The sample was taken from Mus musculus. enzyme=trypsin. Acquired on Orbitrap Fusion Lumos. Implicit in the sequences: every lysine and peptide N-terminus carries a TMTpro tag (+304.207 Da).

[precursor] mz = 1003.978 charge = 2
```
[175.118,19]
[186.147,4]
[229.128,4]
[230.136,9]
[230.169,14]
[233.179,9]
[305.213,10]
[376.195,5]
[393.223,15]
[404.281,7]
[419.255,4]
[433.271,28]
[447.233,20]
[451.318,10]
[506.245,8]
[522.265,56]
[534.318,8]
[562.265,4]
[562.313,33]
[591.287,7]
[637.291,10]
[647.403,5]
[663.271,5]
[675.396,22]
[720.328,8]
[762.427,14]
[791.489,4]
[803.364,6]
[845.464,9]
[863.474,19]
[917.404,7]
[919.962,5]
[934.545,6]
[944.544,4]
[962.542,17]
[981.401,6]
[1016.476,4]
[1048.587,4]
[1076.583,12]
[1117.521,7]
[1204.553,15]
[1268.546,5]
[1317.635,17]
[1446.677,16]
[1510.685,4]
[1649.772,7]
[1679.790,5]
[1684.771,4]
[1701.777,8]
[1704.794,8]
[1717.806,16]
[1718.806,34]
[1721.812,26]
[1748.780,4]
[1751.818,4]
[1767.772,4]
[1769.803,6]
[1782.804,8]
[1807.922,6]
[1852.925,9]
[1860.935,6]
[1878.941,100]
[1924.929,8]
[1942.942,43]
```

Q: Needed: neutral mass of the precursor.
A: 2005.941 Da, calculated as (m/z − 1.00728) × 2.

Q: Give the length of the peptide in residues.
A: 14 residues long.

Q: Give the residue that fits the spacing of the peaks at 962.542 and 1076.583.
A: Gap of 114.041 observed, consistent with residue mass 114.043 for asparagine (N).

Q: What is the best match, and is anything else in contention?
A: {"QELSTVNM(ox)M(ox)DEFAR": "confident"}

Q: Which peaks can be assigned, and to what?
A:
522.265: y4
562.313: b2
433.271: b1
675.396: b3
863.474: b5
175.118: y1
962.542: b6
393.223: y3
762.427: b4
1076.583: b7
305.213: intact tag
637.291: y5
845.464: b5-H2O
720.328: y6-CH4SO
534.318: a2
934.545: a6
981.401: y8-CH4SO
647.403: a3
1268.546: y11-CH4SO
376.195: y3-NH3
229.128: y2-NH3
1510.685: y13-CH4SO
1048.587: a7